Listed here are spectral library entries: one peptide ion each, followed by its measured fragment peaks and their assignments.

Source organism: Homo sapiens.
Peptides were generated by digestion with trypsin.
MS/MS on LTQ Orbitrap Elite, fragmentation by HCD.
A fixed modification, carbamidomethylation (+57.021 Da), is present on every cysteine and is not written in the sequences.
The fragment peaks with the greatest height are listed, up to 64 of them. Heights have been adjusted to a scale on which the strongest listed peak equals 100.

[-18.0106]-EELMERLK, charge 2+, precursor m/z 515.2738
- 120.081	6
- 129.066	2
- 129.102	21 (y1-H2O)
- 130.086	15 (y1-NH3)
- 136.075	8
- 147.112	21 (y1)
- 167.081	3
- 169.133	5
- 173.128	4
- 185.164	3
- 195.076	9
- 213.086	9 (a2)
- 215.138	2
- 217.138	7 (int(LM-CO))
- 241.082	13 (b2)
- 244.165	5
- 245.130	3 (int(LM))
- 260.196	4 (y2)
- 261.089	4 (int(ME))
- 269.123	4
- 285.133	4
- 286.147	4
- 288.203	3
- 326.169	7 (a3)
- 338.694	18 (y5 2+)
- 354.111	2
- 354.165	32 (b3)
- 371.236	4
- 395.235	22 (y6 2+)
- 398.216	2
- 399.276	2
- 409.205	6
- 416.298	29 (y3)
- 417.187	7
- 417.245	5
- 446.269	2
- 450.750	5 (y7-H2O 2+)
- 459.761	2 (y7 2+)
- 485.208	3 (b4)
- 491.269	2
- 506.266	6 (p-H2O 2+)
- 510.303	3
- 527.330	12 (y4-H2O)
- 528.319	10
- 530.271	5 (int(LMER))
- 545.340	78 (y4)
- 548.285	9
- 640.363	3
- 643.361	2
- 658.375	12 (y5-H2O)
- 659.359	11 (y5-NH3)
- 661.367	3
- 676.230	3
- 676.380	100 (y5)
- 742.355	4 (a6)
- 770.347	23 (b6)
- 771.339	8
- 772.437	2 (y6-NH3)
- 789.464	22 (y6)
- 855.441	11 (a7)
- 883.435	7 (b7)
- 900.453	2
- 901.436	7
- 1047.552	4
Probability correct: 0.90

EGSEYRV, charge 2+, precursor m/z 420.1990
- 124.177	7
- 127.085	13
- 129.102	27
- 130.086	24
- 136.075	13 (imm(Y))
- 141.065	18
- 144.373	7
- 147.112	18
- 159.076	9 (a2)
- 160.643	9
- 169.060	35 (b2-H2O)
- 189.087	17 (int(SE-CO))
- 199.071	12 (int(SE-H2O))
- 217.082	17 (int(SE))
- 256.092	13 (b3-H2O)
- 274.187	32 (y2)
- 295.001	8
- 309.154	12
- 337.666	9
- 338.180	17
- 367.121	15
- 392.715	10
- 437.249	100 (y3)
- 463.779	15
- 499.771	84
- 500.349	9
- 548.280	52 (y4-H2O)
- 566.296	41 (y4)
- 611.283	11
- 653.323	26 (y5)
- 710.343	22 (y6)
Probability correct: 0.99